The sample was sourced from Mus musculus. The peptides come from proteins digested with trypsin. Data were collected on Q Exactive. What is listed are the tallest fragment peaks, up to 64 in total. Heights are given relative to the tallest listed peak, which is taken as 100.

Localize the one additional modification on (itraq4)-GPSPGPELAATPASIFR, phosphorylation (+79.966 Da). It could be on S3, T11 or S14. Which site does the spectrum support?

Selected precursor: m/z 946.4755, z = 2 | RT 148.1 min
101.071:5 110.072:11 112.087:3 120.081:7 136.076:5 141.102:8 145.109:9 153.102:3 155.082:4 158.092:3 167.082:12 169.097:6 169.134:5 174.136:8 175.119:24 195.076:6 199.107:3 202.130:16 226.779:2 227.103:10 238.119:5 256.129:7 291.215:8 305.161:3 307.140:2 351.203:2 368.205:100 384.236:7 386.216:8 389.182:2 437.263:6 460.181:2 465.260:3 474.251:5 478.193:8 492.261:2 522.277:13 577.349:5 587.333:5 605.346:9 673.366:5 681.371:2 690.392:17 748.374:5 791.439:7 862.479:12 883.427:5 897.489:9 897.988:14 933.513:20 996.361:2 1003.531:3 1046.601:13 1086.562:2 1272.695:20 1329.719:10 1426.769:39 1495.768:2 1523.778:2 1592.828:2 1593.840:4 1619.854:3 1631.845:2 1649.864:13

The peptide is (itraq4)-GPS(ph)PGPELAATPASIFR; the site is S3. Ion evidence (y9 at 933.513, y10 at 1046.601 and y14 at 1426.769) fits S3, not T11. y6 at 690.392, y9 at 933.513 and y14 at 1426.769: consistent with S3, not with S14.

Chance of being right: 0.99
Fragment annotation: imm. R-NH3 (112.087), imm. F (120.081), int PA-CO (141.102), tag ion (145.109), int PG (155.082), y1-NH3 (158.092), int PA (169.097), a1 (174.136), y1 (175.119), int TP (199.107), b1 (202.130), int PE (227.103), int PAS-H2O (238.119), int PAS (256.129), y2-NH3 (305.161), b3-H3PO4 (368.205), b4-H3PO4 (465.260), b5-H3PO4 (522.277), y6-NH3 (673.366), y6 (690.392), b7-H3PO4 (748.374), y7 (791.439), y8 (862.479), p-H3PO4(2+) (897.489), p-H3PO4(2+) iso1 (897.988), y9 (933.513), b10-H3PO4 (1003.531), y10 (1046.601), y12 (1272.695), y13 (1329.719), y14 (1426.769), y16-H3PO4 (1592.828), y16-H3PO4 iso1 (1593.840), b16-H3PO4 (1619.854)